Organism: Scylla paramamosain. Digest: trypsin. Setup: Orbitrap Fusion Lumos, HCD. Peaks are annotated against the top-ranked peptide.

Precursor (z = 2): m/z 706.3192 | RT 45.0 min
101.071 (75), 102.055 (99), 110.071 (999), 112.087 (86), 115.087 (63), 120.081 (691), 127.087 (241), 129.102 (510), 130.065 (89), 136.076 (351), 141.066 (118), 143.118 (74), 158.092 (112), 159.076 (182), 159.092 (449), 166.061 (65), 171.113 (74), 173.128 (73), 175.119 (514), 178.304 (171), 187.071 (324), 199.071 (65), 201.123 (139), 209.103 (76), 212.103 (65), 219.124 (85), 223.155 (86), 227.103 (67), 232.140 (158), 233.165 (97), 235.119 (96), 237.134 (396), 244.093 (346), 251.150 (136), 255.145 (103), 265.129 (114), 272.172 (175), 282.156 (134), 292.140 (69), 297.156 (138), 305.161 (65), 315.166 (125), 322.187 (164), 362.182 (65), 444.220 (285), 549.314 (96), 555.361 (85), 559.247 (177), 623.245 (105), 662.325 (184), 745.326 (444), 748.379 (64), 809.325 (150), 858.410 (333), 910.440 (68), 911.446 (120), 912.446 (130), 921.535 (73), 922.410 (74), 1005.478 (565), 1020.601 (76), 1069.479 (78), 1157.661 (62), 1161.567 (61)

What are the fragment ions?
102.055 imm(E)
112.087 imm(R-NH3)
120.081 imm(F)
158.092 y1-NH3
159.076 a2
159.092 imm(W)
175.119 y1
187.071 b2
232.140 y2
244.093 b3
444.220 y4-CH4SO
559.247 y5-CH4SO
623.245 y5
745.326 y6-CH4SO
809.325 y6
858.410 y7-CH4SO
922.410 y7
1005.478 y8-CH4SO
1069.479 y8
1161.567 y10-CH4SO

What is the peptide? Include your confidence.
GEGVFLWDM[+15.9949]EGR
Confidence: 0.99

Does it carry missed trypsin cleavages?
None present.

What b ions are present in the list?
b2 and b3.